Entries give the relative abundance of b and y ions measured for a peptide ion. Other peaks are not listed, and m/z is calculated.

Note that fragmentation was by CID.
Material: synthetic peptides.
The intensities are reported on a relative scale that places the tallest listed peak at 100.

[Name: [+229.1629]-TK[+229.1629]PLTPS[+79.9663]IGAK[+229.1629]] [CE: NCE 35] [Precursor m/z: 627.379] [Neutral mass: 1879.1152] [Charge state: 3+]
[252.671:2] <y3++>
[309.213:1] <y4++>
[331.218:13] <b1+>
[344.742:22] <b2++>
[376.276:86] <y1+>
[393.268:9] <b3++>
[441.238:24] <y6++>
[447.313:22] <y2+>
[449.810:31] <b4++>
[491.762:45] <y7++>
[500.334:100] <b5++>
[504.334:46] <y3+>
[548.860:16] <b6++>
[596.831:22] <y9++>
[617.418:54] <y4+>
[632.359:3] <b7++>
[688.476:11] <b2+>
[717.412:6] <b9++>
[752.931:21] <b10++>
[775.460:7] <y10++>
[784.417:31] <y5+>
[785.529:11] <b3+>
[881.469:17] <y6+>
[898.613:5] <b4+>
[982.517:9] <y7+>
[999.660:24] <b5+>
[1095.601:22] <y8+>
[1096.713:35] <b6+>
[1192.654:3] <y9+>
END

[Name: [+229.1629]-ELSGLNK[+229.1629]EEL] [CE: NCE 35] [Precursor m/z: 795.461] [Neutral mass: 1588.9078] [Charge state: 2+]
[359.213:15] <b1+>
[472.297:10] <b2+>
[559.329:8] <b3+>
[559.816:2] <y8++>
[600.871:10] <b7++>
[616.350:10] <b4+>
[665.393:30] <b8++>
[729.434:100] <b5+>
[747.445:7] <y4+>
[843.477:5] <b6+>
[861.488:11] <y5+>
[974.572:4] <y6+>
[1031.593:15] <y7+>
[1118.625:19] <y8+>
[1231.710:15] <y9+>
END

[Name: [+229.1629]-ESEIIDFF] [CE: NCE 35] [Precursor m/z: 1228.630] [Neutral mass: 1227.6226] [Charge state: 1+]
[359.213:1] <b1+>
[446.245:3] <b2+>
[575.287:22] <b3+>
[688.371:24] <b4+>
[801.456:23] <b5+>
[870.424:1] <y7+>
[916.482:100] <b6+>
[1063.551:61] <b7+>
END

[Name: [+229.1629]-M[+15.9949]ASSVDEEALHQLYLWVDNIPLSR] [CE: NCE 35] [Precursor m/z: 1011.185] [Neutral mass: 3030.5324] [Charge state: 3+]
[377.206:4] <b1+>
[457.259:2] <y8++>
[472.288:44] <y4+>
[535.275:2] <b3+>
[585.372:7] <y5+>
[606.840:2] <y10++>
[622.307:4] <b4+>
[688.372:2] <y11++>
[699.415:44] <y6+>
[708.337:33] <b11++>
[721.375:7] <b5+>
[744.914:4] <y12++>
[772.367:100] <b12++>
[808.943:7] <y13++>
[814.442:40] <y7+>
[828.909:87] <b13++>
[836.402:24] <b6+>
[877.473:27] <y14++>
[910.440:93] <b14++>
[913.510:42] <y8+>
[934.015:9] <y15++>
[965.445:16] <b7+>
[966.982:40] <b15++>
[969.533:20] <y16++>
[1034.055:4] <y17++>
[1060.022:11] <b16++>
[1094.487:9] <b8+>
[1098.576:11] <y18++>
[1099.589:82] <y9+>
[1109.556:22] <b17++>
[1165.524:16] <b9+>
[1167.070:20] <b18++>
[1212.674:47] <y10+>
[1224.091:27] <b19++>
[1249.140:11] <y21++>
[1278.609:33] <b10+>
[1280.633:60] <b20++>
[1292.656:4] <y22++>
[1328.174:4] <y23++>
[1329.160:9] <b21++>
[1375.737:44] <y11+>
[1385.702:4] <b22++>
[1415.667:7] <b11+>
[1429.218:4] <b23++>
[1488.821:27] <y12+>
[1616.880:16] <y13+>
[1753.938:4] <y14+>
[1867.022:4] <y15+>
END

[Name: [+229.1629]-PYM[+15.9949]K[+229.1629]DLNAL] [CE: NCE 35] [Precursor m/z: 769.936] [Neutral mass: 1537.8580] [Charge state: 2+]
[430.266:1] <y4+>
[451.779:2] <y6++>
[490.286:7] <b2+>
[497.793:3] <b4++>
[525.297:2] <y7++>
[545.293:1] <y5+>
[555.307:100] <b5++>
[611.849:14] <b6++>
[637.322:40] <b3+>
[668.870:59] <b7++>
[704.389:93] <b8++>
[902.551:7] <y6+>
[1049.586:3] <y7+>
[1109.607:2] <b5+>
[1212.650:2] <y8+>
[1222.691:2] <b6+>
END

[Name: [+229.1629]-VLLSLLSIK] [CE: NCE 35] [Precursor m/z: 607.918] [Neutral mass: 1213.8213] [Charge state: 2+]
[230.660:12] <y4++>
[260.197:3] <y2+>
[329.239:10] <b1+>
[330.718:6] <y6++>
[347.229:25] <y3+>
[442.323:22] <b2+>
[443.802:8] <y8++>
[460.313:2] <y4+>
[555.407:42] <b3+>
[573.397:8] <y5+>
[642.439:42] <b4+>
[755.523:100] <b5+>
[868.607:57] <b6+>
[886.597:4] <y8+>
[955.639:63] <b7+>
[1068.723:8] <b8+>
END